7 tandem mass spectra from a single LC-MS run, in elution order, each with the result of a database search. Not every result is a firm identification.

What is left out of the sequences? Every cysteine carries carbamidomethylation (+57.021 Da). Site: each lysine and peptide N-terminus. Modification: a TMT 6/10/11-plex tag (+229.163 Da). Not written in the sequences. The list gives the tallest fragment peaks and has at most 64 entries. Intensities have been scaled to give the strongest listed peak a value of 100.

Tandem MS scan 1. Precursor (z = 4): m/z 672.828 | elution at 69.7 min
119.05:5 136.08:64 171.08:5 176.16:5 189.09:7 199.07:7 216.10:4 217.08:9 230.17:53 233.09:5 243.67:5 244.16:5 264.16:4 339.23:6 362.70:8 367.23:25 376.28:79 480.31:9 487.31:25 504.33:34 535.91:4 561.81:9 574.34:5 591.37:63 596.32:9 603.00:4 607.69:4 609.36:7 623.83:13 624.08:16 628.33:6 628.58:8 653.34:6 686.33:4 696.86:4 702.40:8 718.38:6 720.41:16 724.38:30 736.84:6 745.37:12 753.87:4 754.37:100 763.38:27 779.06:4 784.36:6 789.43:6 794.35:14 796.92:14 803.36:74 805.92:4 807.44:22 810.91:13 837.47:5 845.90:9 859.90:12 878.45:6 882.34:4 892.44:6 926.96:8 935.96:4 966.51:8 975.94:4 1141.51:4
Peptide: HLEDLERS(ph)NSDIYSESQK 98%
Assignments: y1 +K 376.28, y2 +Q 504.33, y3 +S 591.37, y4 +E 720.41, y5 +S 807.44, b1 +H 367.23, b2 +L 480.31, b3 +E 609.36, b4 +D 724.38, b4 2+ 362.70, b5 +L 837.47, b6 +E 966.51, b7 2+ +R 561.81, b11 2+ 803.36, b11 3+ 535.91, b12 2+ +I 859.90, y2-NH3 487.31, y2-NH3 2+ 244.16, y3-NH3 574.34, y4-H2O 702.40, y5-H2O 789.43, b8-H3PO4 2+ 596.32, b9-H3PO4 2+ 653.34, b10-H3PO4 2+ 696.86, b10-H2O 2+ 736.84, b11-H3PO4 2+ 754.37, b11-H2O 2+ 794.35, b12-H3PO4 2+ 810.91, b13-H3PO4 2+ 892.44, b14-H3PO4 2+ 935.96, b14-H2O 2+ 975.94, a1 339.23, internal SE-CO 189.09, internal SE-H2O 199.07, internal SQ 216.10, internal SE 217.08, Imm-Y 136.08, intact tag 230.17

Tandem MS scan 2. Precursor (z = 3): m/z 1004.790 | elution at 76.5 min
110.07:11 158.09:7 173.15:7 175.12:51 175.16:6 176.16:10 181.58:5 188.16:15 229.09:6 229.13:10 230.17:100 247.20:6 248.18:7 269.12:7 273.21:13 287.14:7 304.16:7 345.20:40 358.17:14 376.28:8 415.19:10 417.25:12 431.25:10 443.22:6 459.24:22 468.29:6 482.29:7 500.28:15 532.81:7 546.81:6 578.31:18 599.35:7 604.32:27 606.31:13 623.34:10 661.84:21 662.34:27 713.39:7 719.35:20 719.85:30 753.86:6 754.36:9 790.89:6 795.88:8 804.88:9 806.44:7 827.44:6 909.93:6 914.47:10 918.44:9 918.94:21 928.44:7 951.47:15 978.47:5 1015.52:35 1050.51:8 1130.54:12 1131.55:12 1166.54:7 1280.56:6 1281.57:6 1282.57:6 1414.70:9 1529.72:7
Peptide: DNFKEDDDS(ph)TLDTSNNVM(ox)LER 90% or DNFKEDDDST(ph)LDTSNNVM(ox)LER 5%
The fragments leave the site open.
Assignments for the leading candidate: y1 +R 175.12, y2 +E 304.16, y3 +L 417.25, y8 978.47, b1 +D 345.20, b2 +N 459.24, b3 +F 606.31, b4 2+ +K 482.29, b5 2+ +E 546.81, b6 2+ +D 604.32, b7 2+ +D 661.84, b8 2+ +D 719.35, y1-NH3 158.09, y2-NH3 287.14, y4-CH4SO 500.28, y5-CH4SO 599.35, y6-CH4SO 713.39, y7-CH4SO 827.44, y8-CH4SO 914.47, y9-CH4SO 1015.52, y10-CH4SO 1130.54, b9-H3PO4 2+ 753.86, b12-H3PO4 2+ 918.44, a2 431.25, a3 578.31, internal SNNV 415.19, intact tag 230.17, b7 2+ M+1 662.34, b8 2+ M+1 719.85, b9-H3PO4 2+ M+1 754.36, y10-CH4SO M+1 1131.55

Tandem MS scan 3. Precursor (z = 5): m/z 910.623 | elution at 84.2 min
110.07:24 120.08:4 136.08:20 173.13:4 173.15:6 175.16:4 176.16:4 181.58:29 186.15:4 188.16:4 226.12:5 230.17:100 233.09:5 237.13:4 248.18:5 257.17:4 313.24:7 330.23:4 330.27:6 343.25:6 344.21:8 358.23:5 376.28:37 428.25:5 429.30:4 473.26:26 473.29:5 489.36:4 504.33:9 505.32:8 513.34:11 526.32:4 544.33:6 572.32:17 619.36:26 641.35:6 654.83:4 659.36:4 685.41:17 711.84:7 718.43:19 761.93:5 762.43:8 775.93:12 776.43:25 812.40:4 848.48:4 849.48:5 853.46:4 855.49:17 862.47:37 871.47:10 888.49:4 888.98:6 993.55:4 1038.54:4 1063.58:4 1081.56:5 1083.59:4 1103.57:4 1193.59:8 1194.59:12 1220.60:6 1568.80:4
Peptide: QDVLYETDKPQTM(ox)DEAS(ph)YEETVDEDAHHVNEK 30% or QDVLYETDKPQTM(ox)DEASY(ph)EETVDEDAHHVNEK 25% or QDVLYETDKPQTM(ox)DEASYEET(ph)VDEDAHHVNEK 15% or QDVLYETDKPQT(ph)M(ox)DEASYEETVDEDAHHVNEK 15%
The fragments leave the site open.
Assignments for the leading candidate: y1 +K 376.28, y2 +E 505.32, y3 +N 619.36, y4 +V 718.43, y5 +H 855.49, y5 2+ 428.25, y7 +AH 1063.58, y10 2+ +DED 711.84, b1 +Q 358.23, b2 +D 473.26, b3 +V 572.32, b4 +L 685.41, b5 +Y 848.48, b8 +ETD 1193.59, b9 2+ +K 775.93, b11 2+ +PQ 888.49, a1 330.23, a3 544.33, internal PQ 226.12, internal HV 237.13, internal DK 473.29, Imm-H 110.07, Imm-Y 136.08, intact tag 230.17, b11 2+ M+1 888.98

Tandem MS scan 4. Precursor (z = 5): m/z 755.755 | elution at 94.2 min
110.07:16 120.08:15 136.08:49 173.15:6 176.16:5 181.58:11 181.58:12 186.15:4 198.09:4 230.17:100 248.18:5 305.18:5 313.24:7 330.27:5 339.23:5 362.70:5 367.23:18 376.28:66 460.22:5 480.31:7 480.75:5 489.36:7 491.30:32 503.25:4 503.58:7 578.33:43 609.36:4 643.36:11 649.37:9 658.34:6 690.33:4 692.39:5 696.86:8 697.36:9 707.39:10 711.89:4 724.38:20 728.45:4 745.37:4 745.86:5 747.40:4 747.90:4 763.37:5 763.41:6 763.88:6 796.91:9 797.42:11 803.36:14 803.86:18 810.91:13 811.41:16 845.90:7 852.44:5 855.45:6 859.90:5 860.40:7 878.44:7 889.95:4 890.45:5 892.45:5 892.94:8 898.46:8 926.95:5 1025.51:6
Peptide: HLEDLERSNS(ph)DIYSES(ph)QKFDNASDK 30% or HLEDLERS(ph)NSDIYSES(ph)QKFDNASDK 25% or HLEDLERSNS(ph)DIYS(ph)ESQKFDNASDK 20% or HLEDLERS(ph)NSDIYS(ph)ESQKFDNASDK 15%
The fragments leave the site open.
Assignments for the leading candidate: y1 +K 376.28, y2 +D 491.30, y3 +S 578.33, y4 +A 649.37, y5 +N 763.41, y6 +D 878.44, y7 +F 1025.51, b1 +H 367.23, b2 +L 480.31, b3 +E 609.36, b3 2+ 305.18, b4 +D 724.38, b4 2+ 362.70, b11 2+ 803.36, b12 2+ +I 859.90, y9-NH3 2+ 747.40, y12-H3PO4 2+ 898.46, b10-H3PO4 2+ 696.86, b12-H3PO4 2+ 810.91, b13-H3PO4 2+ 892.45, a1 339.23, Imm-H 110.07, Imm-F 120.08, Imm-Y 136.08, intact tag 230.17, b10-H3PO4 2+ M+1 697.36, y9-NH3 2+ M+1 747.90, b11 2+ M+1 803.86, b12-H3PO4 2+ M+1 811.41, b12 2+ M+1 860.40, b13-H3PO4 2+ M+1 892.94

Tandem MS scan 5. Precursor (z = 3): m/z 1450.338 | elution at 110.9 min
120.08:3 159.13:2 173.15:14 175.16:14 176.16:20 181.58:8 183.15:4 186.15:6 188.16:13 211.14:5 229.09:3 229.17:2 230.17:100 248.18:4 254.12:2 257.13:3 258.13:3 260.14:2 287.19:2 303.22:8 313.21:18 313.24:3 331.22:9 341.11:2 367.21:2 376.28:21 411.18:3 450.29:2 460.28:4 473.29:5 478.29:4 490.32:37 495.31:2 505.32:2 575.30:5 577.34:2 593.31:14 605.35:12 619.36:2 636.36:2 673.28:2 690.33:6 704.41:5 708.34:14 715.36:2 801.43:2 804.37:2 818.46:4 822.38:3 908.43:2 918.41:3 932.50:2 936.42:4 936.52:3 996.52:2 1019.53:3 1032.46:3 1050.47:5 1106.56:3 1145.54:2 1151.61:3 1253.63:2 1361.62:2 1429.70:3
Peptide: TFDDNNNLT(ph)DNTPLINRLNDENNEFSSNNVDNK 75% or TFDDNNNLTDNT(ph)PLINRLNDENNEFSSNNVDNK 20%
The fragments leave the site open.
Assignments for the leading candidate: y1 +K 376.28, y2 +N 490.32, y3 +D 605.35, y4 +V 704.41, y5 +N 818.46, y6 +N 932.50, y7 +S 1019.53, y8 +S 1106.56, y9 +F 1253.63, b1 +T 331.22, b2 +F 478.29, b3 +D 593.31, b4 +D 708.34, b5 +N 822.38, b6 +N 936.42, b7 +N 1050.47, y2-NH3 473.29, y5-NH3 801.43, b2-H2O 460.28, b3-H2O 575.30, b4-H2O 690.33, b5-H2O 804.37, b6-H2O 918.41, b7-H2O 1032.46, b8-H2O 1145.54, b10-H3PO4 1361.62, a1 303.22, a2 450.29, a6 908.43, internal PL-CO 183.15, internal PL 211.14, internal NN 229.09, Imm-F 120.08, intact tag 230.17

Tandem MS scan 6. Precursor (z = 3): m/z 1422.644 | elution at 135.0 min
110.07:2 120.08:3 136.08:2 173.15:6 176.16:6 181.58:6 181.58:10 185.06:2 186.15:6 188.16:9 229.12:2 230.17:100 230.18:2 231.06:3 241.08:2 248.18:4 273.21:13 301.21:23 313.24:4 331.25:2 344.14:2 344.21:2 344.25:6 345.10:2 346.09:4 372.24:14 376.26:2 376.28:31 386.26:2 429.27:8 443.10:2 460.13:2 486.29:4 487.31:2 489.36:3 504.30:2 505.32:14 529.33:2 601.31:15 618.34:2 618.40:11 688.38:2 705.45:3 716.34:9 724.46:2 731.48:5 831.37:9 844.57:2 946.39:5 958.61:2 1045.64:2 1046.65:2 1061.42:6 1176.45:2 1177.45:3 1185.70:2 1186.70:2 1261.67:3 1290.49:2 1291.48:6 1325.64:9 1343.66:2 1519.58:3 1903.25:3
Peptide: AAGGDDDDDNDIDLFGDDDDNTKDS(ph)ASNLLLEK 85% or AAGGDDDDDNDIDLFGDDDDNT(ph)KDSASNLLLEK 10%
The fragments leave the site open.
Assignments for the leading candidate: y1 +K 376.28, y2 +E 505.32, y3 +L 618.40, y4 +L 731.48, y5 +L 844.57, y6 +N 958.61, y7 +S 1045.64, b1 +A 301.21, b2 +A 372.24, b3 +G 429.27, b4 +G 486.29, b5 +D 601.31, b6 +D 716.34, b7 +D 831.37, b8 +D 946.39, b9 +D 1061.42, b11 +ND 1290.49, y2-H2O 487.31, y9-H3PO4 1185.70, a1 273.21, a2 344.25, internal DI 229.12, internal DD 231.06, internal DID 344.14, internal DDN 345.10, internal DDD 346.09, internal DDDN 460.13, internal DNTK 688.38, Imm-F 120.08, intact tag 230.17, y7 M+1 1046.65, y9-H3PO4 M+1 1186.70

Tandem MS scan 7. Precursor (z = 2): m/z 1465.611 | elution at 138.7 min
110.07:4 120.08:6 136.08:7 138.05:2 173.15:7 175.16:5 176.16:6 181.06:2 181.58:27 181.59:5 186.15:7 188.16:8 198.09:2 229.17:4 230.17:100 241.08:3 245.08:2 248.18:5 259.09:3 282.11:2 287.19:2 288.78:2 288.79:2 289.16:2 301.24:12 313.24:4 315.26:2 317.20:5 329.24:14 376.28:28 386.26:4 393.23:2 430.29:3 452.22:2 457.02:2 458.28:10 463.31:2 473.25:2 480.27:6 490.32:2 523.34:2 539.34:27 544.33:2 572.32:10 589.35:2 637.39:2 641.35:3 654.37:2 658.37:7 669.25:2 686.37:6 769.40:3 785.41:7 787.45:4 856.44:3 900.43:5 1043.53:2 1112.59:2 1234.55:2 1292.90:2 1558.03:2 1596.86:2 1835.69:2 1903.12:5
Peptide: VENNTS(ph)M(ox)T(ph)EYEDVIDMDYK 25% or VENNT(ph)SM(ox)T(ph)EYEDVIDMDYK 25% or VENNTS(ph)M(ox)TEY(ph)EDVIDMDYK 20% or VENNT(ph)SM(ox)TEY(ph)EDVIDMDYK 20% or something unlisted 10%
The fragments leave the site open.
Assignments for the leading candidate: y1 +K 376.28, y2 +Y 539.34, y3 +D 654.37, y4 +M 785.41, y5 +D 900.43, y7 +VI 1112.59, b1 +V 329.24, b2 +E 458.28, b3 +N 572.32, b4 +N 686.37, b5-H2O 769.40, b6-H3PO4 856.44, a1 301.24, a2 430.29, a3 544.33, a4 658.37, Imm-Y 136.08, intact tag 230.17

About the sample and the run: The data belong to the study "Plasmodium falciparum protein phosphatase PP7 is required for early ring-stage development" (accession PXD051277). Sample species: Plasmodium falciparum 3D7. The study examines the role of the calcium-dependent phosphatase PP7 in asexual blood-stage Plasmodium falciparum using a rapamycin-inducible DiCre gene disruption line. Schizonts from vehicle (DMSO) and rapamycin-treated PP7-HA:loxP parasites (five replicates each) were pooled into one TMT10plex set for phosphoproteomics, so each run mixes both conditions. Sample details: strain: 3D7 DiCre PP7-HA:loxP; material: schizonts (saponin-lysed parasite pellet); medium: RPMI 1640 with Albumax II in human erythrocytes; extract: SMOAC phosphopeptide enrichment, basic reversed-phase fractionation; tmt channels: vehicle (DMSO) vs rapamycin-induced PP7 disruption, 5 each; fraction: fraction 4. Proteins were digested with trypsin. Fragmentation: HCD; instrument: Orbitrap Eclipse.